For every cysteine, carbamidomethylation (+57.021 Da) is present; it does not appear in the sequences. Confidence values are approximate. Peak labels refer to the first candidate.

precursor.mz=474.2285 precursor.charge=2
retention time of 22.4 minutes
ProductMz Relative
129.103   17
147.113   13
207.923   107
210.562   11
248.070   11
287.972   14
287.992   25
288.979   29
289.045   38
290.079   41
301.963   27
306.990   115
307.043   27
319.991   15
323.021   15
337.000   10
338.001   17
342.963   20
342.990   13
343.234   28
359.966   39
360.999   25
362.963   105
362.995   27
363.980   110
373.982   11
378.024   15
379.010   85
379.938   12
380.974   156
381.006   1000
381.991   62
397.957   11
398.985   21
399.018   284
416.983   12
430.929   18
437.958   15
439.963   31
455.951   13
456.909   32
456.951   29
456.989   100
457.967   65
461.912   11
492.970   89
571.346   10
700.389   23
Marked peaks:
147.113	y1 +K
343.234	y3 +PV
571.346	y5 +ID
700.389	y6 +E
248.070	b2 +SC
129.103	y1-H2O
Potential peptides:
  SCEIDPVK (90%)
Modifications: only the fixed ones
Molecular formula: C39H66N10O15S
Monoisotopic mass: 946.4430 Da
Precursor error: -0.6 ppm
Explained intensity: 3%
Bond coverage: 4 of 7
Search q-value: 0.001
Neutral mass: 946.442 Da

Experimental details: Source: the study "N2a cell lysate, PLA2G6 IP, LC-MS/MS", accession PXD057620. Sample species: Mus musculus. Recorded for this sample: strain: N2a; material: cell lysate; treatment: IgG control pull-down; medium: DMEM with 10% fetal bovine serum; extract: co-immunoprecipitation, in-gel trypsin digest. The digest was prepared with trypsin. The instrument in this experiment was Q Exactive; ions were fragmented by HCD.